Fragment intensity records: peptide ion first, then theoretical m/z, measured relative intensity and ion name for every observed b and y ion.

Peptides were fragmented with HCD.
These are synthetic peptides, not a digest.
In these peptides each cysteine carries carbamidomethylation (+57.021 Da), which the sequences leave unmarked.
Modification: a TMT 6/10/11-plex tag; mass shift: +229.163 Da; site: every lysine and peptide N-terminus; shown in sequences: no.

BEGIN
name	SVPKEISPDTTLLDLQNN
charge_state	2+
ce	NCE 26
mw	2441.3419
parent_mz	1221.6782
Ion m/z|Relative intensity|label
247.104|2|y2
317.202|5|b1
375.162|10|y3
416.271|28|b2
488.246|6|y4
603.273|4|y5
706.414|19|b9^2
716.357|6|y6
756.937|3|b10^2
807.461|9|b11^2
829.441|4|y7
864.003|25|b12^2
870.581|3|b4
920.545|42|b13^2
930.489|1|y8
978.059|100|b14^2
999.624|7|b5
1014.047|3|y16^2
1031.537|6|y9
1034.601|46|b15^2
1063.581|1|y17^2
1098.630|60|b16^2
1112.708|16|b6
1155.651|21|b17^2
1199.740|19|b7
1243.616|8|y11
1330.649|4|y12
1411.820|7|b9
1443.733|1|y13
1512.867|1|b10
1613.915|2|b11
1726.999|1|b12
1840.083|1|b13
END

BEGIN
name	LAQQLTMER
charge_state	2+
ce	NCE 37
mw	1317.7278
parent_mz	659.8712
Ion m/z|Relative intensity|label
175.119|100|y1
304.162|8|y2
343.254|58|b1
414.291|43|b2
435.202|9|y3
536.250|13|y4
542.350|51|b3
649.334|13|y5
670.409|82|b4
777.392|15|y6
783.493|37|b5
884.540|39|b6
905.451|24|y7
976.488|75|y8
1015.581|11|b7
1144.623|24|b8
END

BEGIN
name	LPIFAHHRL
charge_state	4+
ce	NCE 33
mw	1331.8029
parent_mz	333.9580
Ion m/z|Relative intensity|label
213.135|1|y3^2
281.664|27|y4^2
288.203|4|y2
317.183|10|y5^2
343.254|100|b1
390.717|12|y6^2
425.262|29|y3
440.307|2|b2
447.259|1|y7^2
553.391|1|b3
562.321|11|y4
633.358|6|y5
780.426|2|y6
END

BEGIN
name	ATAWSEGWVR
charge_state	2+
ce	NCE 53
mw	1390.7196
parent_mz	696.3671
Ion m/z|Relative intensity|label
175.119|100|y1
274.187|10|y2
301.207|68|b1
402.255|80|b2
460.267|5|y3
473.292|69|b3
517.288|13|y4
659.371|16|b4
746.403|10|b5
875.446|3|b6
END

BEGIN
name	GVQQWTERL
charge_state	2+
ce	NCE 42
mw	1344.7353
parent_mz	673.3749
Ion m/z|Relative intensity|label
287.192|45|b1
288.203|43|y2
386.260|53|b2
417.246|9|y3
514.319|80|b3
518.293|8|y4
607.828|15|b8^2
642.377|100|b4
704.373|11|y5
828.457|20|b5
832.431|8|y6
929.504|11|b6
960.490|10|y7
1058.547|15|b7
1059.558|11|y8
END

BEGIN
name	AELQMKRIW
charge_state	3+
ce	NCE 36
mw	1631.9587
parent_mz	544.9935
Ion m/z|Relative intensity|label
205.097|24|y1
301.207|25|b1
318.181|13|y2
430.250|100|b2
474.282|8|y3
543.334|73|b3
545.823|13|y6^2
580.349|57|b6^2
602.365|51|y7^2
658.400|8|b7^2
666.887|28|y8^2
671.393|49|b4
802.433|15|b5
831.540|8|y4
962.581|6|y5
END

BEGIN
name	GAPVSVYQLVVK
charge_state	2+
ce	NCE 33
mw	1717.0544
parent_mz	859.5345
Ion m/z|Relative intensity|label
287.192|24|b1
358.229|100|b2
376.276|82|y1
455.282|6|b3
475.344|63|y2
554.350|31|b4
574.413|34|y3
641.382|29|b5
680.924|4|y10^2
687.497|25|y4
716.442|1|y11^2
740.450|41|b6
815.555|18|y5
903.514|20|b7
978.619|29|y6
1031.572|26|b8
1077.687|7|y7
1144.656|24|b9
1164.719|15|y8
1243.725|22|b10
1263.787|2|y9
1342.793|15|b11
1360.840|31|y10
1431.877|2|y11
END

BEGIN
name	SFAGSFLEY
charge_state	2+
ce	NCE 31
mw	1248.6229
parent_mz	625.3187
Ion m/z|Relative intensity|label
182.081|15|y1
311.124|2|y2
464.271|3|b2
535.308|6|b3
592.329|9|b4
679.361|43|b5
826.430|100|b6
939.514|30|b7
1068.556|14|b8
END

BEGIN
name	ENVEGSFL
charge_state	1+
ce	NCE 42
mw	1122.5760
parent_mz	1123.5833
Ion m/z|Relative intensity|label
279.170|2|y2
359.213|93|b1
473.256|100|b2
572.324|18|b3
701.367|15|b4
758.388|9|b5
845.420|2|b6
END

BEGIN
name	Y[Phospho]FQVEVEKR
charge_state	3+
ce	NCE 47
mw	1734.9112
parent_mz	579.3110
Ion m/z|Relative intensity|label
175.119|100|y1
266.692|55|y2^2
331.213|5|y3^2
380.748|25|y4^2
445.269|5|y5^2
473.200|97|b1
494.803|6|y6^2
532.377|14|y2
620.268|63|b2
632.367|6|y8^2
661.419|5|y3
748.327|66|b3
760.488|6|y4
781.407|6|b8^2
847.395|16|b4
889.530|8|y5
976.438|18|b5
988.599|9|y6
1075.506|4|b6
END

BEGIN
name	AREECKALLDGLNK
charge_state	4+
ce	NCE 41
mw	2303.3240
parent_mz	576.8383
Ion m/z|Relative intensity|label
229.158|6|b2^2
293.679|4|b3^2
301.207|5|b1
358.200|8|b4^2
376.276|58|y1
411.566|5|b6^3
435.245|19|b7^3
438.216|4|b5^2
457.308|2|b2
472.939|29|b8^3
490.319|100|y2
510.634|11|b9^3
548.976|86|b10^3
567.983|23|b11^3
586.351|4|b3
603.403|9|y3
605.678|6|b12^3
616.845|17|b6^2
652.363|27|b7^2
660.424|60|y4
708.905|25|b8^2
765.447|7|b9^2
775.451|34|y5
795.476|2|y10^2
822.961|45|b10^2
851.472|30|b11^2
875.424|5|b5
888.535|13|y6
908.014|3|b12^2
965.035|4|b13^2
1001.619|4|y7
1072.656|4|y8
1232.682|2|b6
END

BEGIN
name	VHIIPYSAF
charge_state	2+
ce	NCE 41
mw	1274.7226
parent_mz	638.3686
Ion m/z|Relative intensity|label
166.086|12|y1
237.123|4|y2
329.239|22|b1
346.736|2|b4^2
466.298|100|b2
579.382|63|b3
584.271|1|y5
692.466|25|b4
END

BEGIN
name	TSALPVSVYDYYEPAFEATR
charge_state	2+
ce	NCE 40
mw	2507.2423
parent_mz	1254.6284
Ion m/z|Relative intensity|label
175.119|14|y1
276.167|3|y2
331.218|17|b1
347.204|14|y3
418.250|48|b2
476.246|3|y4
489.287|100|b3
602.371|57|b4
623.315|3|y5
694.352|1|y6
699.424|5|b5
791.405|49|y7
798.492|9|b6
885.524|7|b7
920.447|4|y8
984.593|2|b8
1083.510|5|y9
1147.656|1|b9
1246.574|36|y10
1262.683|5|b10
1361.601|5|y11
1425.746|1|b11
1524.664|5|y12
1623.733|2|y13
1710.765|4|y14
1809.833|1|y15
1906.886|10|y16
END